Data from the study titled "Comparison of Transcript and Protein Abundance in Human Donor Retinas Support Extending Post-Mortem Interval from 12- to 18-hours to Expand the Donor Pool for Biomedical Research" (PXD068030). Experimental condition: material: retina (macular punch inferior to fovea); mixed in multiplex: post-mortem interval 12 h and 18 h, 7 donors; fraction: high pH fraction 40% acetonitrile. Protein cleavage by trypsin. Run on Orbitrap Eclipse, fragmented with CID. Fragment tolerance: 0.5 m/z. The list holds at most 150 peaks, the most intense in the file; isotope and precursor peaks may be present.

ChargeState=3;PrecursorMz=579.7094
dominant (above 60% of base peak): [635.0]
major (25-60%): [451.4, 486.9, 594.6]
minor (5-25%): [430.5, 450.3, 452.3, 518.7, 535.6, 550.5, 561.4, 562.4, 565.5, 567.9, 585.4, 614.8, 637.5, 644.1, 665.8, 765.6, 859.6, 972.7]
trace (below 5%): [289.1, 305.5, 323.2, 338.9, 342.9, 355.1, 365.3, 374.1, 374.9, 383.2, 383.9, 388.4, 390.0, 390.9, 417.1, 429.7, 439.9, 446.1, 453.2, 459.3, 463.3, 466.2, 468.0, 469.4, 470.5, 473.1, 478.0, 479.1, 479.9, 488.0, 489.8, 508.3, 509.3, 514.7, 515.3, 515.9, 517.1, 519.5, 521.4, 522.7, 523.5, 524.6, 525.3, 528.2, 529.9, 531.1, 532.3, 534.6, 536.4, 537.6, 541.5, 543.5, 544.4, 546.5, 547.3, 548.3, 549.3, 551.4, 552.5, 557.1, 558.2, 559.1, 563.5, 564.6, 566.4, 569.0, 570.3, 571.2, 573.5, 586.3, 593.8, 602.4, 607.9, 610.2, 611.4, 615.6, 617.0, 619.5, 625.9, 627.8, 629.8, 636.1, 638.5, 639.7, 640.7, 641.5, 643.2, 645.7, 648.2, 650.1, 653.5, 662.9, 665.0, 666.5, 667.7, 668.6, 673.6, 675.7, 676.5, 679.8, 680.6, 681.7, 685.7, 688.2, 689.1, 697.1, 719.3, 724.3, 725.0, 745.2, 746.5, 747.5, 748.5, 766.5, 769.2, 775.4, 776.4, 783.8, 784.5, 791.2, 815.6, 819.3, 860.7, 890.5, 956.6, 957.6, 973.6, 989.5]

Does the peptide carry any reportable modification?
Yes. What should be reported: a TMTpro tag on the N-terminus and a TMTpro tag on K11.

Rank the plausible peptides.
[TMTpro]-TIVGALIQSVK[TMTpro] [0.99]

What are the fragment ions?
b6 2+	430.5
y5 2+	439.9
y1	451.4
y1 iso1	452.3
b7 2+	486.9
y2	550.5
y2 iso1	551.4
b9-H2O 2+	585.4
b9 2+	594.6
b10-H2O 2+	635.0
y3	637.5
y3 iso1	638.5
b10 2+	644.1
y10 2+	666.5
b5	746.5
y4	765.6
y4 iso1	766.5
b6	859.6
b6 iso1	860.7
b7	972.7
b7 iso1	973.6

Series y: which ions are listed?
y1, y2, y3, y4, y5 and y10.

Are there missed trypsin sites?
It has none.

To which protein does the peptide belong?
Sodium channel protein type 3 subunit alpha (SCN3A, Q9NY46), residues 235 to 245 (not unique: other genes encoding it, 6).